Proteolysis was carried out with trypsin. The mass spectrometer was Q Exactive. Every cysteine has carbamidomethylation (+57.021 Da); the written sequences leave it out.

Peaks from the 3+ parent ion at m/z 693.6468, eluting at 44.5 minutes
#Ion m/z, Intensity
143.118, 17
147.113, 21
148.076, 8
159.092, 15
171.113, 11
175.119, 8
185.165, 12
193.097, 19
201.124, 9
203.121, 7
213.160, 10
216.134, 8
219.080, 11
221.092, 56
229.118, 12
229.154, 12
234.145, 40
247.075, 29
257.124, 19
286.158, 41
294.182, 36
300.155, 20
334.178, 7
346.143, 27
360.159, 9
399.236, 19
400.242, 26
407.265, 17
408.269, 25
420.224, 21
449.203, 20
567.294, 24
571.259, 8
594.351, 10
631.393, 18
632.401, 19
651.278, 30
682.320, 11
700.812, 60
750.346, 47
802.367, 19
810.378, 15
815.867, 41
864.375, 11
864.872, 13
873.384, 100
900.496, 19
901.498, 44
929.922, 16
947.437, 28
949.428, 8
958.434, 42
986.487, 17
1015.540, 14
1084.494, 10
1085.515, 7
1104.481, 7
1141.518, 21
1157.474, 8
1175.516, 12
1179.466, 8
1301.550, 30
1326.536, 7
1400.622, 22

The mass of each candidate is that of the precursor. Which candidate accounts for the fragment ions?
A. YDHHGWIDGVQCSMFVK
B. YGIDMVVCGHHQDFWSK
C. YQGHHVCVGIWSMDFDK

B, which is YGIDMVVCGHHQDFWSK. Matches among the b and y ions: 2 for A, 22 for B and 2 for C.

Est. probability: 99%
Fragment ions:
143.12  GI-CO internal
147.11  y1
159.09  imm(W)
171.11  GI internal
193.10  a2
201.12  ID-CO internal
216.13  y2-H2O
219.08  DM-CO internal
221.09  b2
229.12  ID internal
234.15  y2
247.08  DM internal
334.18  b3
346.14  DMV internal
360.16  IDM internal
420.22  y3
449.20  b4
567.29  y4
571.26  y9++
651.28  y10++
682.32  y5
700.81  y11++
750.35  y12++
810.38  y6
815.87  y13++
864.38  y14-H2O++
864.87  y14-NH3++
873.38  y14++
929.92  y15++
947.44  y7
949.43  y16-H2O++
958.43  y16++
1084.49  y8
1085.52  y8 isotope
1141.52  y9
1301.55  y10
1400.62  y11